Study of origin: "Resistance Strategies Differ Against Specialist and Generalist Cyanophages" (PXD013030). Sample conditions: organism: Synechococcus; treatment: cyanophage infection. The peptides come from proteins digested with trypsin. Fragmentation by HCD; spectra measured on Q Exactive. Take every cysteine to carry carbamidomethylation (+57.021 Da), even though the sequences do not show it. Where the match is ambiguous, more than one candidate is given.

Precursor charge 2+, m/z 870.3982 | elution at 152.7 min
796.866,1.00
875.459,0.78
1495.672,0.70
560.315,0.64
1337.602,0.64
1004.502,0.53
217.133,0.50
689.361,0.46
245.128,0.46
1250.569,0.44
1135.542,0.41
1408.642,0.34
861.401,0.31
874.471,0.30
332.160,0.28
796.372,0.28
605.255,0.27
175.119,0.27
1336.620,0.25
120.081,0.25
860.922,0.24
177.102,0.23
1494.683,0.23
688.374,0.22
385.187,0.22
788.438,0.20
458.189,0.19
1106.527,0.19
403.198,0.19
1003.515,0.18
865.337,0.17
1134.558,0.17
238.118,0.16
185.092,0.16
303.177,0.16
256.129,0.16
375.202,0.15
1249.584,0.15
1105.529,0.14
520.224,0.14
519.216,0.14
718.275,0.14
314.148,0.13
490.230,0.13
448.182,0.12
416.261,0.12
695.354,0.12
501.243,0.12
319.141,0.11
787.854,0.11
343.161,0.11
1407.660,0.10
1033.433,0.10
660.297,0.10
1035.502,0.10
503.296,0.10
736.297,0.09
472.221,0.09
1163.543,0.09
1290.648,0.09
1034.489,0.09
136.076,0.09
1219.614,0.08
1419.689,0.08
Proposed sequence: FPSASDMESVQ[+0.9840]GSIQR [99%]
Modified residues: deamidation on Q11 | Theoretical neutral mass: 1738.7832 Da | Bond coverage: 14 of 15 | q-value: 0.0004 | Precursor neutral mass: 1738.782 Da
Ion assignments:
796.866,1.00 (y15^2)
875.459,0.78 (y8)
1495.672,0.70 (y14)
560.315,0.64 (y5)
1337.602,0.64 (y12)
1004.502,0.53 (y9)
217.133,0.50 (a2)
689.361,0.46 (y6)
245.128,0.46 (b2)
1250.569,0.44 (y11)
1135.542,0.41 (y10)
1408.642,0.34 (y13)
861.401,0.31 (p-18^2)
874.471,0.30 (?)
332.160,0.28 (b3)
796.372,0.28 (?)
605.255,0.27 (b6)
175.119,0.27 (y1)
1336.620,0.25 (?)
120.081,0.25 (F immonium)
860.922,0.24 (?)
177.102,0.23 (?)
1494.683,0.23 (?)
688.374,0.22 (?)
385.187,0.22 (b4-18)
788.438,0.20 (?)
458.189,0.19 (int PSASD)
1106.527,0.19 (?)
403.198,0.19 (b4)
1003.515,0.18 (?)
865.337,0.17 (b8)
1134.558,0.17 (?)
238.118,0.16 (int PSA-18)
185.092,0.16 (int PS)
303.177,0.16 (y2)
256.129,0.16 (int PSA)
375.202,0.15 (a4)
1249.584,0.15 (?)
1105.529,0.14 (?)
520.224,0.14 (?)
519.216,0.14 (?)
718.275,0.14 (?)
314.148,0.13 (b3-18)
490.230,0.13 (b5)
448.182,0.12 (?)
416.261,0.12 (y3)
695.354,0.12 (?)
501.243,0.12 (?)
319.141,0.11 (?)
787.854,0.11 (y15-18^2)
343.161,0.11 (int PSAS)
1407.660,0.10 (?)
1033.433,0.10 (b10-18)
660.297,0.10 (y12-18^2)
1035.502,0.10 (?)
503.296,0.10 (y4)
736.297,0.09 (b7)
472.221,0.09 (b5-18)
1163.543,0.09 (?)
1290.648,0.09 (?)
1034.489,0.09 (?)
136.076,0.09 (?)
1219.614,0.08 (?)
1419.689,0.08 (?)